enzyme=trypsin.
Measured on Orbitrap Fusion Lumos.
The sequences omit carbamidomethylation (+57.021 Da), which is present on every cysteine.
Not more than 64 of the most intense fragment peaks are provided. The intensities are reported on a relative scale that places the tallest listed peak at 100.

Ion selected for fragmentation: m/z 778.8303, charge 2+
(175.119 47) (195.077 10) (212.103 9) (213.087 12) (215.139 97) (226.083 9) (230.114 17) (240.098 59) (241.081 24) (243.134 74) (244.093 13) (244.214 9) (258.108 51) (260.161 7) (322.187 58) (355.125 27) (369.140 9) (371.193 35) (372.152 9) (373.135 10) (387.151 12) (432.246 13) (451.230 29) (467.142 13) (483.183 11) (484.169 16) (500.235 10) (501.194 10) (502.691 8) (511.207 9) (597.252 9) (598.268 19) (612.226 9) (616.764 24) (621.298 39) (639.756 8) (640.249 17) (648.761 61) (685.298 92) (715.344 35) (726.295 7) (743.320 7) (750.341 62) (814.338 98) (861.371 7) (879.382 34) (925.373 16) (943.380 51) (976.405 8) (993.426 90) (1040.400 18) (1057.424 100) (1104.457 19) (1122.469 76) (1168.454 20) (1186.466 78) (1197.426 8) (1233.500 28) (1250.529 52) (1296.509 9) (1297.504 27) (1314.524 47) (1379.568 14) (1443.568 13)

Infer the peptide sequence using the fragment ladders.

With a charge of 2+, the precursor at m/z 778.8303 amounts to 1555.646 Da as a neutral molecule.

Reading the y ions from the C-terminus, with water plus a proton (19.018) as the start:
y1 175.119: +156.101 = R
y2 322.187: +147.068 = F
y3 451.230: +129.043 = E
y4 598.268: +147.038 = M(+15.99)
y5 685.298: +87.030 = S
y6 814.338: +129.040 = E
y7 943.380: +129.042 = E
y8 1057.424: +114.044 = N
y9 1186.466: +129.042 = E
y10 1314.524: +128.058 = Q
y11 1443.568: +129.044 = E
The gap from the last y ion to the whole peptide (MH+) is 113.09, which corresponds to L/I

The b series is read from the N-terminus and starts from a proton (1.007):
b2 243.134: +242.127 = a gap, perhaps E + L/I, or K + N
b3 371.193: +128.059 = Q
b4 500.235: +129.042 = E
b6 743.320: +243.085 = a gap, perhaps D + Q, or E + N, or G + W

Spectrum assigned to IEQENEESM[Oxidation]EFR (calc. 1555.646 Da). The steps do not tell L from I, so the letters chosen there are not shown by the ladders.

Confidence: very high, 99%
Marked peaks:
y1 175.119
a2 215.139
EN-18 internal 226.083
EQ-28 internal 230.114
EQ-18 internal 240.098
b2 243.134
EN internal 244.093
EQ internal 258.108
y2 322.187
ENE-18 internal 355.125
EQE-18 internal 369.140
b3 371.193
QEN internal 372.152
ENE internal 373.135
EQE internal 387.151
y3 451.230
b4 500.235
EQEN internal 501.194
b5-17 597.252
y4 598.268
y5-64 621.298
y10-18(2+) 648.761
y5 685.298
b6-17 726.295
b6 743.320
y6-64 750.341
y6 814.338
y7-64 879.382
y7-18 925.373
y7 943.380
y8-64 993.426
y8-17 1040.400
y8 1057.424
y9-64 1122.469
y9-18 1168.454
y9 1186.466
y10-64 1250.529
y10-18 1296.509
y10-17 1297.504
y10 1314.524
y11-64 1379.568
y11 1443.568